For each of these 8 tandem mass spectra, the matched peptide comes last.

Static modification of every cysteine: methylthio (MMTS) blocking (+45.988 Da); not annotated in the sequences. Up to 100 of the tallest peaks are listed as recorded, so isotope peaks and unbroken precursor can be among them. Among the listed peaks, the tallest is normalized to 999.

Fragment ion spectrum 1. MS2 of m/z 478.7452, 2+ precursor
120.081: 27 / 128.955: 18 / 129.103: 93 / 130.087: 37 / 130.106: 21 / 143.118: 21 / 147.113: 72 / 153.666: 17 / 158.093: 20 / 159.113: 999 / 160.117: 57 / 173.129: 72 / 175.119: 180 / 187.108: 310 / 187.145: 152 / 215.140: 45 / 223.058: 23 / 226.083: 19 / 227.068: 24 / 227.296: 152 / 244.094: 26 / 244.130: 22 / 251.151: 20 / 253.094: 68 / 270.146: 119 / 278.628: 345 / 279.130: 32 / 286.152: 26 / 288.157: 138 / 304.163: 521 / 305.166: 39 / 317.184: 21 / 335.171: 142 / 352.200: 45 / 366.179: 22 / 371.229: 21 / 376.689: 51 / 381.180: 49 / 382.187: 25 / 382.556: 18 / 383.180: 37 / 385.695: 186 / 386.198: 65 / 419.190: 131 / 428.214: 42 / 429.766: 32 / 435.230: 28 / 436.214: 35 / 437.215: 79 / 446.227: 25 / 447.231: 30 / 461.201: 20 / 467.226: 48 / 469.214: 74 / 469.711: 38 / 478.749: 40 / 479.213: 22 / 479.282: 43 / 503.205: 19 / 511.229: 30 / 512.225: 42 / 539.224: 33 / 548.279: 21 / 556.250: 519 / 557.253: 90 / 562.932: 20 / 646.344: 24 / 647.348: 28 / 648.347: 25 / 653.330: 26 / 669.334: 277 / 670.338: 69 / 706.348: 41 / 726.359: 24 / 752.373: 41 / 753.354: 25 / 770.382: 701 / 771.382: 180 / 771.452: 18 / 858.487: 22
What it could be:
1) SVTLHDER (confident, 99%)
Modifications: none
Chemical formula: C39H65N13O15
Share of listed intensity explained: 79%
Fragment matches: 175.119 is y1 +R | 304.163 is y2 +E | 419.190 is y3 +D | 556.250 is y4 +H | 278.628 is y4^2 | 669.334 is y5 +L | 335.171 is y5^2 | 770.382 is y6 +T | 385.695 is y6^2 | 435.230 is y7^2 +V | 187.108 is b2 +SV | 288.157 is b3 +T | 653.330 is b6 +LHD | 158.093 is y1-NH3 | 286.152 is y2-H2O | 539.224 is y4-NH3 | 752.373 is y6-H2O | 753.354 is y6-NH3 | 376.689 is y6-H2O^2 | 270.146 is b3-H2O | 159.113 is a2 | 478.749 is precursor^2 | 187.145 is internal TL-CO | 215.140 is internal TL | 251.151 is internal LH | 253.094 is internal HD | 352.200 is internal TLH | 366.179 is internal LHD | 467.226 is internal TLHD | 160.117 is a2 iso1 | 279.130 is y4^2 iso1 | 305.166 is y2 iso1 | 386.198 is y6^2 iso1 | 557.253 is y4 iso1 | 670.338 is y5 iso1 | 771.382 is y6 iso1

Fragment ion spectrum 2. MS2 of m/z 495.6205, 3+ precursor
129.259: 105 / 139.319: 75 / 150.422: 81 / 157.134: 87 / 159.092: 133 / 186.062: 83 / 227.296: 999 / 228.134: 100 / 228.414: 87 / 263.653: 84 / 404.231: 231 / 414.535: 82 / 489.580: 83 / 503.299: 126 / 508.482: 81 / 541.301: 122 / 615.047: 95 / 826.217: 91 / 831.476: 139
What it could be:
1) LAVGEALTNLVWAK (probable, 90%)
Modifications: none
Chemical formula: C69H113N17O19
Share of listed intensity explained: 33%
Fragment matches: 404.231 is y3 +WAK | 503.299 is y4 +V | 831.476 is y7 +TNL | 541.301 is b6 | 157.134 is a2 | 228.134 is internal AVG | 159.092 is W immonium

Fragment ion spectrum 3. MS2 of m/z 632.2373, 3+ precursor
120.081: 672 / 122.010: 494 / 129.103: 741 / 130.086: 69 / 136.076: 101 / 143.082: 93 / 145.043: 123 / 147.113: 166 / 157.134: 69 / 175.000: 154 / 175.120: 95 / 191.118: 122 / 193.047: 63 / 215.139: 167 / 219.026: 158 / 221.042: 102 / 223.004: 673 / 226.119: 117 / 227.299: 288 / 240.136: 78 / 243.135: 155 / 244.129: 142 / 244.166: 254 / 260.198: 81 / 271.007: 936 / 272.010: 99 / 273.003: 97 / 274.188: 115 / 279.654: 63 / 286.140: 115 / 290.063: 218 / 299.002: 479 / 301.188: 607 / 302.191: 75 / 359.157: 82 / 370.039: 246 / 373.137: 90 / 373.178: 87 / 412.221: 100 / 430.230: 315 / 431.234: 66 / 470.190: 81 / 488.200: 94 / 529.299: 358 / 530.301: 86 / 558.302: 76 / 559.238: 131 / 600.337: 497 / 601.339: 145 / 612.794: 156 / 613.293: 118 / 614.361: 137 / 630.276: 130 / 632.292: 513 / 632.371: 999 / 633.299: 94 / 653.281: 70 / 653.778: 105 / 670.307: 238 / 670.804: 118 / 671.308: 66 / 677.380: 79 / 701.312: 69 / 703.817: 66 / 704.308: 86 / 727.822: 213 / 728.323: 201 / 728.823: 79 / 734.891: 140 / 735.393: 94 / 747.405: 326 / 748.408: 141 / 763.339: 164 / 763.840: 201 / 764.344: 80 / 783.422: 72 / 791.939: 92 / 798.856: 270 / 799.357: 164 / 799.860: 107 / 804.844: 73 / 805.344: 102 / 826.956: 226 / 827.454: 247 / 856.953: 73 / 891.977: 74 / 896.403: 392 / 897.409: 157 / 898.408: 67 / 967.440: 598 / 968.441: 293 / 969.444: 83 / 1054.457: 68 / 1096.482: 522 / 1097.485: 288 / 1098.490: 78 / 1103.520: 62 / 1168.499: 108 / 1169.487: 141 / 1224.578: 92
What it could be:
1) CCAADDKEACFAVEGPK (confident, 99%)
Modifications: only the fixed ones
Chemical formula: C75H119N19O26S6
Share of listed intensity explained: 63%
Fragment matches: 147.113 is y1 +K | 244.166 is y2 +P | 301.188 is y3 +G | 430.230 is y4 +E | 529.299 is y5 +V | 600.337 is y6 +A | 747.405 is y7 +F | 896.403 is y8 +C | 967.440 is y9 +A | 1096.482 is y10 +E | 1224.578 is y11 +K | 612.794 is y11^2 | 670.307 is y12^2 +D | 727.822 is y13^2 +D | 763.339 is y14^2 +A | 798.856 is y15^2 +A | 299.002 is b2 +CC | 370.039 is b3 +A | 129.103 is y1-H2O | 130.086 is y1-NH3 | 412.221 is y4-H2O | 122.010 is a1 | 271.007 is a2 | 143.082 is internal AA | 193.047 is internal CA-CO | 221.042 is internal CA | 244.129 is internal DK | 286.140 is internal VEG | 359.157 is internal DDK | 373.137 is internal AADD | 488.200 is internal DDKE | 120.081 is F immonium | 272.010 is a2 iso1 | 302.191 is y3 iso1 | 431.234 is y4 iso1 | 530.301 is y5 iso1 | 601.339 is y6 iso1 | 613.293 is y11^2 iso1 | 670.804 is y12^2 iso1 | 671.308 is y12^2 iso2 | 728.323 is y13^2 iso1 | 728.823 is y13^2 iso2 | 748.408 is y7 iso1 | 763.840 is y14^2 iso1 | 764.344 is y14^2 iso2 | 799.357 is y15^2 iso1 | 799.860 is y15^2 iso2 | 897.409 is y8 iso1 | 898.408 is y8 iso2 | 968.441 is y9 iso1 | 969.444 is y9 iso2 | 1097.485 is y10 iso1 | 1098.490 is y10 iso2

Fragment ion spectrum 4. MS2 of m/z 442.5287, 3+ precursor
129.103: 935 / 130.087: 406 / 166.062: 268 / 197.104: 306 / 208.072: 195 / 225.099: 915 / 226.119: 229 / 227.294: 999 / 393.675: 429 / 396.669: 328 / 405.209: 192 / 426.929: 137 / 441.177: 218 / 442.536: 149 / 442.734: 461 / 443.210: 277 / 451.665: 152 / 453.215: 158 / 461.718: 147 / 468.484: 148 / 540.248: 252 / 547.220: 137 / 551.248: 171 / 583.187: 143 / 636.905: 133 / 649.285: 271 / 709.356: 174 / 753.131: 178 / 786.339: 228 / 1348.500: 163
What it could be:
1) SHSEVHDESGNK (probable, 90%)
Modifications: none
Chemical formula: C52H80N18O23
Share of listed intensity explained: 52%
Fragment matches: 405.209 is y4 | 649.285 is y6 +DE | 786.339 is y7 +H | 393.675 is y7^2 | 551.248 is y10^2 +SEV | 225.099 is b2 +SH | 540.248 is b5 +SEV | 396.669 is b7^2 +HD | 129.103 is y1-H2O | 130.087 is y1-NH3 | 197.104 is a2 | 453.215 is internal HSEV

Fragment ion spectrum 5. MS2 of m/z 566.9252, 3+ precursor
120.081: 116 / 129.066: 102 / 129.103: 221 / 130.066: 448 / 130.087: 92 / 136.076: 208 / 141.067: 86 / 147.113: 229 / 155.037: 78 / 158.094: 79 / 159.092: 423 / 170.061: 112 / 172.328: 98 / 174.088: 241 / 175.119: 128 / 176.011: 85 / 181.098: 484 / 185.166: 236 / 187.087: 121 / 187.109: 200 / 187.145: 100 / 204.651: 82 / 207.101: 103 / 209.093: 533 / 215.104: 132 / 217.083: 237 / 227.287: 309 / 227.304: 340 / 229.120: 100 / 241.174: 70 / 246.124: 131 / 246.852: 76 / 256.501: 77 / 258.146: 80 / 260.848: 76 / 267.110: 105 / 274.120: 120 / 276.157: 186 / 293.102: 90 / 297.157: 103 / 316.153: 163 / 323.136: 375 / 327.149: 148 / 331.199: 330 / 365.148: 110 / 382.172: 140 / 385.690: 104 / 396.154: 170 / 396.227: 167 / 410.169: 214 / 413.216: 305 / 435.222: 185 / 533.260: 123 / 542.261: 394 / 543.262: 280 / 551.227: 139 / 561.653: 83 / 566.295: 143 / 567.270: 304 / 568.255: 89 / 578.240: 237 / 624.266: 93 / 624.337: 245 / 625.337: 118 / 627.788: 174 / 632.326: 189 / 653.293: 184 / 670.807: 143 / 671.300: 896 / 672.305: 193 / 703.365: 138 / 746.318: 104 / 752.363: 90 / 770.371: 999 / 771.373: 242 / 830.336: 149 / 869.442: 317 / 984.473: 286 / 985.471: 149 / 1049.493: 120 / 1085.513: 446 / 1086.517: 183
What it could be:
1) EPNSWTDVVEEHEK (confident, 99%)
Modifications: none
Chemical formula: C73H107N19O28
Share of listed intensity explained: 58%
Fragment matches: 147.113 is y1 +K | 276.157 is y2 +E | 413.216 is y3 +H | 542.261 is y4 +E | 671.300 is y5 +E | 770.371 is y6 +V | 385.690 is y6^2 | 869.442 is y7 +V | 435.222 is y7^2 | 984.473 is y8 +D | 1085.513 is y9 +T | 830.336 is b7 | 129.103 is y1-H2O | 130.087 is y1-NH3 | 258.146 is y2-H2O | 653.293 is y5-H2O | 327.149 is y5-H2O^2 | 752.363 is y6-H2O | 627.788 is y10-NH3^2 | 670.807 is y11-H2O^2 | 209.093 is b2-H2O | 323.136 is b3-H2O | 410.169 is b4-H2O | 187.109 is internal DV-CO | 215.104 is internal DV | 217.083 is internal TD | 229.120 is internal VE | 246.124 is internal SW-CO | 267.110 is internal EH | 274.120 is internal SW | 316.153 is internal TDV | 396.154 is internal EEH | 159.092 is W immonium | 543.262 is y4 iso1 | 672.305 is y5 iso1 | 771.373 is y6 iso1 | 985.471 is y8 iso1 | 1086.517 is y9 iso1

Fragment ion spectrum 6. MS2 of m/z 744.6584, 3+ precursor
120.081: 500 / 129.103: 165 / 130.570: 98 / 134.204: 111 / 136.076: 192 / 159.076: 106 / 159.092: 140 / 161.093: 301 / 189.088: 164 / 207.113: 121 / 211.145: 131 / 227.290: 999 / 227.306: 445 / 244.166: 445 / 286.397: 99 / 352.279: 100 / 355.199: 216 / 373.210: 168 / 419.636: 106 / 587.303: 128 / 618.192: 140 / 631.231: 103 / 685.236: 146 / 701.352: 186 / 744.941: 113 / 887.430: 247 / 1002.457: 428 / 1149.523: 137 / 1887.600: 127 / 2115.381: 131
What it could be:
1) TSEFCAPLTSFDWNDVEPK (confident, 99%)
Modifications: only the fixed ones
Chemical formula: C99H142N22O33S2
Share of listed intensity explained: 54%
Fragment matches: 244.166 is y2 +PK | 373.210 is y3 +E | 587.303 is y5 +DV | 701.352 is y6 +N | 887.430 is y7 +W | 1002.457 is y8 +D | 1149.523 is y9 +F | 189.088 is b2 +TS | 685.236 is b6 | 129.103 is y1-H2O | 355.199 is y3-H2O | 161.093 is a2 | 211.145 is internal PL | 120.081 is F immonium | 159.092 is W immonium

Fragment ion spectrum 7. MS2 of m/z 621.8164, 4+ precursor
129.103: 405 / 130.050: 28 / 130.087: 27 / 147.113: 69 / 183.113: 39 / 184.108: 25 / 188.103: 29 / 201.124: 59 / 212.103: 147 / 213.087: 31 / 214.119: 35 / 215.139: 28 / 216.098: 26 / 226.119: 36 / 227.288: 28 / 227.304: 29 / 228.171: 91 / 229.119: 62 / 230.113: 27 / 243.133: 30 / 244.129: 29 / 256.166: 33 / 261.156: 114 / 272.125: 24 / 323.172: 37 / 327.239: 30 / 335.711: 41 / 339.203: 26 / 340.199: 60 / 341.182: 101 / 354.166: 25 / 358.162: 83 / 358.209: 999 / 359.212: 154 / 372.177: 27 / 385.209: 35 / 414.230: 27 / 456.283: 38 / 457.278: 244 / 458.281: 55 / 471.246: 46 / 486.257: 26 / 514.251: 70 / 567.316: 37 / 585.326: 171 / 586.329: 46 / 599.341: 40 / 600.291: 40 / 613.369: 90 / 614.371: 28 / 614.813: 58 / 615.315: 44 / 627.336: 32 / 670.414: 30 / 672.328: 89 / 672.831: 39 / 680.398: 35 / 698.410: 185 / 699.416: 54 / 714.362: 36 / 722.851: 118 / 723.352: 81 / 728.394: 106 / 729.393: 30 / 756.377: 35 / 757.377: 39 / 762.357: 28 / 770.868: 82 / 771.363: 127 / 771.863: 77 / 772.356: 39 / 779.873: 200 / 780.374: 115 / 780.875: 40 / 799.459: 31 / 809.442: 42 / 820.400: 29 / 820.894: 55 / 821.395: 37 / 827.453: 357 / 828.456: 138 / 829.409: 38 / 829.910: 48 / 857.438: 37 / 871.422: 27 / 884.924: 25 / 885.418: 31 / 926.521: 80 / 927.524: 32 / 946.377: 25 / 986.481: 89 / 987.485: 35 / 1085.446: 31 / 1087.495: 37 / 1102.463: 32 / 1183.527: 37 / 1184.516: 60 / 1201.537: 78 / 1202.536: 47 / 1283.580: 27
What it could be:
1) VKVEEIEVNTDNKEEDGVVPNK (confident, 99%)
Modifications: none
Chemical formula: C105H174N28O41
Share of listed intensity explained: 85%
Fragment matches: 147.113 is y1 +K | 261.156 is y2 +N | 358.209 is y3 +P | 457.278 is y4 +V | 613.369 is y6 +GV | 728.394 is y7 +D | 857.438 is y8 +E | 986.481 is y9 +E | 614.813 is y11^2 +NK | 672.328 is y12^2 +D | 722.851 is y13^2 +T | 779.873 is y14^2 +N | 829.409 is y15^2 +V | 228.171 is b2 +VK | 327.239 is b3 +V | 456.283 is b4 +E | 585.326 is b5 +E | 698.410 is b6 +I | 827.453 is b7 +E | 414.230 is b7^2 | 926.521 is b8 +V | 129.103 is y1-H2O | 130.087 is y1-NH3 | 244.129 is y2-NH3 | 340.199 is y3-H2O | 341.182 is y3-NH3 | 770.868 is y14-H2O^2 | 771.363 is y14-NH3^2 | 820.400 is y15-H2O^2 | 820.894 is y15-NH3^2 | 884.924 is y16-H2O^2 | 885.418 is y16-NH3^2 | 567.316 is b5-H2O | 680.398 is b6-H2O | 809.442 is b7-H2O | 670.414 is a6 | 799.459 is a7 | 184.108 is internal PN-CO | 188.103 is internal NT-CO | 201.124 is internal VE-CO | 212.103 is internal PN | 214.119 is internal VN | 215.139 is internal EI-CO | 216.098 is internal NT | 229.119 is internal VE | 243.133 is internal EI | 256.166 is internal GVV | 272.125 is internal DGV | 354.166 is internal EEI-H2O | 358.162 is internal VEE | 372.177 is internal EEI | 471.246 is internal VEEI | 486.257 is internal KVEE | 359.212 is y3 iso1 | 458.281 is y4 iso1 | 586.329 is b5 iso1 | 614.371 is y6 iso1 | 615.315 is y11^2 iso1 | 672.831 is y12^2 iso1 | 699.416 is b6 iso1 | 723.352 is y13^2 iso1 | 729.393 is y7 iso1 | 771.863 is y14-NH3^2 iso1 | 780.374 is y14^2 iso1 | 780.875 is y14^2 iso2 | 821.395 is y15-NH3^2 iso1 | 828.456 is b7 iso1 | 829.910 is y15^2 iso1 | 927.524 is b8 iso1 | 987.485 is y9 iso1

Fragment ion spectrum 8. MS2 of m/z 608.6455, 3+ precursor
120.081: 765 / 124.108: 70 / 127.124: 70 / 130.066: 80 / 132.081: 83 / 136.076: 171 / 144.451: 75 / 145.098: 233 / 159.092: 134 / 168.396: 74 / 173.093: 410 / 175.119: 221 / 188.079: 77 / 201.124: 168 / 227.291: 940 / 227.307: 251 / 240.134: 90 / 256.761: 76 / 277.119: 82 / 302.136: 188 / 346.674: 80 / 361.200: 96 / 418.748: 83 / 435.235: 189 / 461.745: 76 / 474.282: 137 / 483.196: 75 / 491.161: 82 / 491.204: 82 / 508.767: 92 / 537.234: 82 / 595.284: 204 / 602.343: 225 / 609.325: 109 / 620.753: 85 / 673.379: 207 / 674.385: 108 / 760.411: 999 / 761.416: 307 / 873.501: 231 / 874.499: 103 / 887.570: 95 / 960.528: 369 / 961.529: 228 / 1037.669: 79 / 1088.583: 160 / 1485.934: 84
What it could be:
1) TAEISSFQSLSAQLWR (confident, 99%)
Modifications: none
Chemical formula: C81H126N22O26
Share of listed intensity explained: 59%
Fragment matches: 175.119 is y1 +R | 361.200 is y2 +W | 474.282 is y3 +L | 602.343 is y4 +Q | 673.379 is y5 +A | 760.411 is y6 +S | 873.501 is y7 +L | 960.528 is y8 +S | 1088.583 is y9 +Q | 173.093 is b2 +TA | 302.136 is b3 +E | 145.098 is a2 | 201.124 is internal IS | 120.081 is F immonium | 159.092 is W immonium | 674.385 is y5 iso1 | 761.416 is y6 iso1 | 874.499 is y7 iso1 | 961.529 is y8 iso1

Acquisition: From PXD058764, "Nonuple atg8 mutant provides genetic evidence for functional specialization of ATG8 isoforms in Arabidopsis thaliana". Derived from Arabidopsis thaliana. The sample: strain: Col-0; material: seedlings, 7-day-old; extract: streptavidin pull-down of biotinylated proteins, on-bead trypsin digest. The digestion used trypsin. MS2 spectra: HCD, acquired on Orbitrap Exploris 480.